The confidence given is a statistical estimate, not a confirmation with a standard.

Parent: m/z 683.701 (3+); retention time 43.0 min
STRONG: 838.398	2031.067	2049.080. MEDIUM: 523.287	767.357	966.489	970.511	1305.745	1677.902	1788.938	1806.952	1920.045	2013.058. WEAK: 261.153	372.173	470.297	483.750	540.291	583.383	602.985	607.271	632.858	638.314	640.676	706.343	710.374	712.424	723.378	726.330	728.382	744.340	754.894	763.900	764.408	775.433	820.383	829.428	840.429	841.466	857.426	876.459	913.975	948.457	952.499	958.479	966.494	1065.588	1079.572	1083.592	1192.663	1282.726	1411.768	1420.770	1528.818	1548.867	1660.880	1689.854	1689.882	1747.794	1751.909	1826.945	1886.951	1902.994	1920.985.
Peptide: ELEEKDLLLKAEDYVNK [99%]
Elemental formula: C91H149N21O32
Explained intensity: 67%
Cleavages seen: 15 of 16
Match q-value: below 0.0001
Taxon: Chryseobacterium nematophagum
Stretches of unproven order: N16-K17
Peaks accounted for: 261.153 -> y2 | 372.173 -> b3 | 470.297 -> internal KDLL | 483.750 -> y8++ | 523.287 -> y4 | 540.291 -> y9++ | 602.985 -> y15+++ | 632.858 -> b11-H2O++ | 638.314 -> y5 | 726.330 -> b6-H2O | 744.340 -> b6 | 754.894 -> b13-H2O++ | 763.900 -> b13++ | 767.357 -> y6 | 820.383 -> y7-H2O | 829.428 -> a7 | 838.398 -> y7 | 857.426 -> b7 | 952.499 -> b8-H2O | 966.489 -> y8 | 970.511 -> b8 | 1065.588 -> b9-H2O | 1079.572 -> y9 | 1083.592 -> b9 | 1192.663 -> y10 | 1282.726 -> b11 | 1305.745 -> y11 | 1411.768 -> b12 | 1420.770 -> y12 | 1548.867 -> y13 | 1660.880 -> y14-NH3 | 1677.902 -> y14 | 1689.854 -> b14 | 1788.938 -> b15 | 1806.952 -> y15 | 1920.045 -> y16 | 2049.080 -> precursor

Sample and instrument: Derived from Chryseobacterium nematophagum. Sample details: material: culture supernatant (secreted proteins); time: overnight culture; extract: TCA precipitation. enzyme=trypsin. Data were collected on timsTOF HT.